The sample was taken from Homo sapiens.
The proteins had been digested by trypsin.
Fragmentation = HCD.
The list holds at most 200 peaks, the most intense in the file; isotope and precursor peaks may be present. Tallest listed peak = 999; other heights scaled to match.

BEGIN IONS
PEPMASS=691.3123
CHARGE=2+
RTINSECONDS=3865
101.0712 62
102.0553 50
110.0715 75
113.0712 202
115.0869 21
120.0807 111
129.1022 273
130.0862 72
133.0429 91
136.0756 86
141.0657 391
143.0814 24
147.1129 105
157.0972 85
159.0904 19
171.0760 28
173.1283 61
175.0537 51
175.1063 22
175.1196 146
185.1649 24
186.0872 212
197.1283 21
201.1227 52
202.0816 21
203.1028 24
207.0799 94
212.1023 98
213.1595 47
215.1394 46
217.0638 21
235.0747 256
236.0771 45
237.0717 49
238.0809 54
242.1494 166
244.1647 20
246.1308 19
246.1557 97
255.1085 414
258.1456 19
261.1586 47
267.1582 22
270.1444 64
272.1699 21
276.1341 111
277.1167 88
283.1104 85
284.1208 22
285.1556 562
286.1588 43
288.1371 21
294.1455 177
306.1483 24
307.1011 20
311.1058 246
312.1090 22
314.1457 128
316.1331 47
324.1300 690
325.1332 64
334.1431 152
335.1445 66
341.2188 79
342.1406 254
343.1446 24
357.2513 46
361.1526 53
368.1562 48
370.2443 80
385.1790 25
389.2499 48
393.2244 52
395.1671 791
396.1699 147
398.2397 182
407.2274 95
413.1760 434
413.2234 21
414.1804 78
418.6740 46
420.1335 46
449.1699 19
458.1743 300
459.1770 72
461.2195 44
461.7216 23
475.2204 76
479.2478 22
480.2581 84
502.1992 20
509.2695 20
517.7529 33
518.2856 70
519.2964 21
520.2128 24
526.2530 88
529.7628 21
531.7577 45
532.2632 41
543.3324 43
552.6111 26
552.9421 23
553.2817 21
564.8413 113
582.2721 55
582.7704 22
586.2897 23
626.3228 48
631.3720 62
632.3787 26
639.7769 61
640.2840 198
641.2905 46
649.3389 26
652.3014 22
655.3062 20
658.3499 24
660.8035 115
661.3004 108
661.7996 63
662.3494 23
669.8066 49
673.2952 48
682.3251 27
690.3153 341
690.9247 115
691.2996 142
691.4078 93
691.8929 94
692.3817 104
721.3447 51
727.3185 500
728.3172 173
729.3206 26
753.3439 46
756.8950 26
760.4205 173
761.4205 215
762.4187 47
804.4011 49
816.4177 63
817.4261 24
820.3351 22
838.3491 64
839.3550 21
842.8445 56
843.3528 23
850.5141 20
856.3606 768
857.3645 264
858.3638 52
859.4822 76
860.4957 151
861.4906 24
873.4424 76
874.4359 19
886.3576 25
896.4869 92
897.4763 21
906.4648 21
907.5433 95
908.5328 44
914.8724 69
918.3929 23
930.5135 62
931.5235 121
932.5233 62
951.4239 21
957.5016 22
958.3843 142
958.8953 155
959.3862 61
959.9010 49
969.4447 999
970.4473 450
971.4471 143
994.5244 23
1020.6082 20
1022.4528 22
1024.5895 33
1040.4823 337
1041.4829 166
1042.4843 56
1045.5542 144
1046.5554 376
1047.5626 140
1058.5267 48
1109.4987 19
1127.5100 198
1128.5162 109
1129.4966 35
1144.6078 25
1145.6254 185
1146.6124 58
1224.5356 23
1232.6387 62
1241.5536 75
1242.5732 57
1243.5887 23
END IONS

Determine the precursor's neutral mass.
1380.610 Da, obtained as 2 × (m/z − 1.00728).

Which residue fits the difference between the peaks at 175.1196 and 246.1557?
Subtraction gives 71.0361, which matches the residue mass of alanine (A) (71.0371).

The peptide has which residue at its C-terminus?
Arginine, written R.

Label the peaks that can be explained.
102.0553 imm E
113.0712 a1
120.0807 imm F
133.0429 imm C(cam)
141.0657 b1
175.1196 y1
202.0816 int NS
238.0809 b2-NH3
246.1557 y2
255.1085 b2
314.1457 a3
324.1300 b3-H2O
325.1332 b3-H2O 13C
342.1406 b3
343.1446 b3 13C
393.2244 y3
395.1671 b4-H2O
396.1699 b4-H2O 13C
413.1760 b4
414.1804 b4 13C
480.2581 y4
640.2840 y5
641.2905 y5 13C
655.3062 b6
727.3185 y6
728.3172 y6 13C
729.3206 y6 13C2
838.3491 y7-H2O
839.3550 y7-H2O 13C
856.3606 y7
857.3645 y7 13C
858.3638 y7 13C2
969.4447 y8
970.4473 y8 13C
971.4471 y8 13C2
1040.4823 y9
1041.4829 y9 13C
1042.4843 y9 13C2
1109.4987 y10-H2O
1127.5100 y10
1128.5162 y10 13C
1224.5356 y11-NH3
1241.5536 y11

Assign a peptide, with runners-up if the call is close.
[Carbamyl]-PNSALESC[Carbamidomethyl]SFAR [secure, 99%]

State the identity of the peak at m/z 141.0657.
Assignment for m/z 141.0657: b1, i.e. the first residue (P), charge 1+.

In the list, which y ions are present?
y1, y2, y3, y4, y5, y6, y7, y8, y9, y10 and y11.